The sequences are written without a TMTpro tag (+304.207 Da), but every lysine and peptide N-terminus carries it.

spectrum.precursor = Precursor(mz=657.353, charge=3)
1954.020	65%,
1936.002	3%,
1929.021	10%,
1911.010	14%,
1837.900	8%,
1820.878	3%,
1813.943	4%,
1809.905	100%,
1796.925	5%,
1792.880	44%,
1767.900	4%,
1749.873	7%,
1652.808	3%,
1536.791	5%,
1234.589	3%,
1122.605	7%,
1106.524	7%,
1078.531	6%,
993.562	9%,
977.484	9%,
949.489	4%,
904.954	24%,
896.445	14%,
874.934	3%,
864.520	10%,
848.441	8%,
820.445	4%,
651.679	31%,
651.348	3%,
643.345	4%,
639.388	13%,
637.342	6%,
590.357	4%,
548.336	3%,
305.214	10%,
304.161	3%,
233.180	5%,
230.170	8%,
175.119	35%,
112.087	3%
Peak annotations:
  175.119 y1
  304.161 y2
  864.520 y4
  993.562 y5
  1122.605 y6
  1536.791 y9
  590.357 b2
  848.441 b4
  977.484 b5
  1106.524 b6
  1234.589 b7
  820.445 a4
  949.489 a5
  1078.531 a6
  651.348 precursor-H2O^3
  651.679 precursor-NH3^3
  112.087 Imm-R-NH3
  305.214 cleaved tag
Best candidate: EREEEEQKER, firm, 99%
PTMs: only the fixed ones
Chemical formula: C69[13C]14H138N20[15N]4O30
Intensity explained: 32%
Cleavages seen: 8 of 9
Protein: Apoptotic chromatin condensation inducer in the nucleus (Acin1, Q9JIX8)
Protein positions: 1253-1262
Protein's organism: Mus musculus
Observed mass: 1969.037 Da

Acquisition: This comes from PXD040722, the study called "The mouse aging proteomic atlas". The sample derives from Mus musculus. Conditions of this sample: strain: C57BL/6J; genotype: wild type; mixed in run: ages 6, 15, 24 and 30 months. Proteolytic enzyme: trypsin. Measured on Orbitrap Fusion Lumos.